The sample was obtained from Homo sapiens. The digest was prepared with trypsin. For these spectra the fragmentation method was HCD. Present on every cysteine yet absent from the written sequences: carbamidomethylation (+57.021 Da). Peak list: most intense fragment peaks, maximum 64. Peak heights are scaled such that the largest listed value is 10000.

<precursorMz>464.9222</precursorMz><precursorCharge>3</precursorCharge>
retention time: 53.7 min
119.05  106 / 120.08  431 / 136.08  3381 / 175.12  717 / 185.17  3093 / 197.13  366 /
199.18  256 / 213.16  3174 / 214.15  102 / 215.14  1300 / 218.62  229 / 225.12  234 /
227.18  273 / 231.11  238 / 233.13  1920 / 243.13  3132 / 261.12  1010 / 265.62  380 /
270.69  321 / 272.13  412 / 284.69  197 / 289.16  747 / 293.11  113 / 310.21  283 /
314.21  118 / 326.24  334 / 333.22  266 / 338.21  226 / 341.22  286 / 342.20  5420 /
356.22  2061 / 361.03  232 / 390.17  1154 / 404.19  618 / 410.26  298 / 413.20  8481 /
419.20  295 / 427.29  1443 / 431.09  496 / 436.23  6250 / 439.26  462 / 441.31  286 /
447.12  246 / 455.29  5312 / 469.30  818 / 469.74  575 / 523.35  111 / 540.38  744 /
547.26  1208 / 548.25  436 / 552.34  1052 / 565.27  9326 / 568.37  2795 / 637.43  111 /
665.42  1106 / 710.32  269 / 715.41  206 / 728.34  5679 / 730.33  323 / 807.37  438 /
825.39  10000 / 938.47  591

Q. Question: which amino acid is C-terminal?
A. Residue: arginine (R).

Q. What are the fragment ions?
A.
120.08: immonium F
136.08: immonium Y
175.12: y1
185.17: a2
199.18: II-CO internal
213.16: b2
215.14: LQ(deam)-CO internal
218.62: y3^2
227.18: II internal
233.13: PY-CO internal
243.13: LQ(deam) internal
261.12: PY internal
272.13: y2-NH3
289.16: y2
293.11: YE internal
314.21: a3
342.20: b3
356.22: LQ(deam)I internal
390.17: PYE internal
404.19: y6-H2O^2
413.20: y6^2
419.20: y3-NH3
427.29: a4
436.23: y3
455.29: b4
469.30: LQ(deam)II internal
469.74: y7^2
540.38: a5
547.26: y4-H2O
565.27: y4
568.37: b5
637.43: a6
665.42: b6
710.32: y5-H2O
728.34: y5
807.37: y6-H2O
825.39: y6
938.47: y7

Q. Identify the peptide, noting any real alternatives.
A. VLQ(deam)IIPYEFNR, 99%